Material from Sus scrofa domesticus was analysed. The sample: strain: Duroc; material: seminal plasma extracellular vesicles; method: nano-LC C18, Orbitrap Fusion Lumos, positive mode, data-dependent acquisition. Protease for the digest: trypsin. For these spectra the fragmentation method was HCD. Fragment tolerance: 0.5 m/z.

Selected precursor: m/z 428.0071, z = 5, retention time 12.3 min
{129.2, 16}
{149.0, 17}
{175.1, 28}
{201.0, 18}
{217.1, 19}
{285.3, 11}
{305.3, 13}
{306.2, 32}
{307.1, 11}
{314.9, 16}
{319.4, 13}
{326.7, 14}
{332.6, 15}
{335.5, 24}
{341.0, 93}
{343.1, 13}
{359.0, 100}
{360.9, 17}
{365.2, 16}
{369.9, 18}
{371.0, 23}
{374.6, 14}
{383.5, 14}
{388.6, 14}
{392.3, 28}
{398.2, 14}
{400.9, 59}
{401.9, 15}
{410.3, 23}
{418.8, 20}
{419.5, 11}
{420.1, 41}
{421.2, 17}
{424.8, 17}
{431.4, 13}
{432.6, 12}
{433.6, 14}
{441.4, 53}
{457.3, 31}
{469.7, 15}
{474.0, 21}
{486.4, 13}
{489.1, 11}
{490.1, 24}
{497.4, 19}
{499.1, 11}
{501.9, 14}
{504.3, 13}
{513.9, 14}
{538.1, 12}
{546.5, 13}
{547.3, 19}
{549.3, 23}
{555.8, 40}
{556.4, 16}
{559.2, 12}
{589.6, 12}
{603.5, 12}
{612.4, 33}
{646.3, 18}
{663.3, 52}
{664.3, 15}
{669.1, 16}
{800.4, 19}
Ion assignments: y1 +R = 175.1, y2 +M = 306.2, y3 +N = 420.1, y4 +E = 549.3, y5 +N = 663.3, y6 +H = 800.4, y6^2 = 400.9, y7^2 +I = 457.3, y8^2 +I = 513.9, b3 +DEN = 359.0, b7^2 = 441.4, b9^2 +ND = 555.8, b10^2 +I = 612.4, b11^2 +I = 669.1, y5-17 = 646.3, b3-18 = 341.0, a2 = 217.1, precursor-18^5 = 424.8, y5 M+1 = 664.3
Match: DENKRTHNDIIHNENMR (confident)
Mods: none
Formula: C85H138N32O31S
Calculated mass: 2134.9926 Da
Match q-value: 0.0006
Measured neutral mass: 2134.999 Da
Stretches of unproven order: D1-N3, K4-H7, N8-D9